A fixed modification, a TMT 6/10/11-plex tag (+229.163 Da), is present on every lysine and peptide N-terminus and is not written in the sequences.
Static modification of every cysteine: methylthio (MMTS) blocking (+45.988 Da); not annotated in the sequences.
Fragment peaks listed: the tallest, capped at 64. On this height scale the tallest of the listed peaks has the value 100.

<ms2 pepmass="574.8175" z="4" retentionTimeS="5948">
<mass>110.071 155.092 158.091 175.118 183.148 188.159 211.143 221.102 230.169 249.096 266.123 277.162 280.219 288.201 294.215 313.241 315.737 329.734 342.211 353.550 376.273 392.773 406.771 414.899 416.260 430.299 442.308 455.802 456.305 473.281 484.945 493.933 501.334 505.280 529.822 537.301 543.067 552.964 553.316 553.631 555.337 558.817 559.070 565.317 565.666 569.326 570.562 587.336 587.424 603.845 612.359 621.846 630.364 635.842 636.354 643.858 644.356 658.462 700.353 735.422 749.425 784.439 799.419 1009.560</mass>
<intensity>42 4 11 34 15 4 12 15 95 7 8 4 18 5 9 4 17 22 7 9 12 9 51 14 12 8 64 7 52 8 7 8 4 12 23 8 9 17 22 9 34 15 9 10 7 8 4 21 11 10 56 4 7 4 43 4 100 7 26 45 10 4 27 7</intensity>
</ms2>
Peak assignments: y1 +R = 175.118, y2 +L = 288.201, y3 +Q = 416.260, y4 +H = 553.316, y4^2 = 277.162, y5 +M(+15.99) = 700.353, y6 +V = 799.419, y8 +PL = 1009.560, y8^2 = 505.280, b1 +K = 587.424, b1^2 = 294.215, b2 +A = 658.462, b2^2 = 329.734, b4^2 +PG = 406.771, b5^2 +V = 456.305, b6^2 +M(+15.99) = 529.822, b7^2 +D = 587.336, b8^2 +N = 644.356, b10^2 +PL = 749.425, y1-17 = 158.091, y5-64 = 636.354, y6-64 = 735.422, y8-64^2 = 473.281, b8-17^2 = 635.842, precursor-64^4 = 558.817, precursor-17^4 = 570.562, internal-PL-28 = 183.148, internal-PL = 211.143, internal-HQ = 266.123, immonium H = 110.071, cleaved tag = 230.169, precursor-64^4 13C = 559.070
Top hit: KAPGVM(+15.99)DNPLVM(+15.99)HQLR
Reliability: near certain
Chemical formula: C94[13C]8H172N26[15N]2O27S2
Error: -8.2 ppm
Share of listed intensity explained: 65%
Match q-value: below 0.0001
Measured neutral mass: 2295.241 Da
Residues whose order the peaks leave open: P3-G4, P9-L10

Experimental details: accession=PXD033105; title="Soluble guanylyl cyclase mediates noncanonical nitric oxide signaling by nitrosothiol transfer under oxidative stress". Organisms in this study: Mus musculus and Rattus norvegicus. The enzyme used for digestion was trypsin. Measurements were performed with Q Exactive HF as the instrument.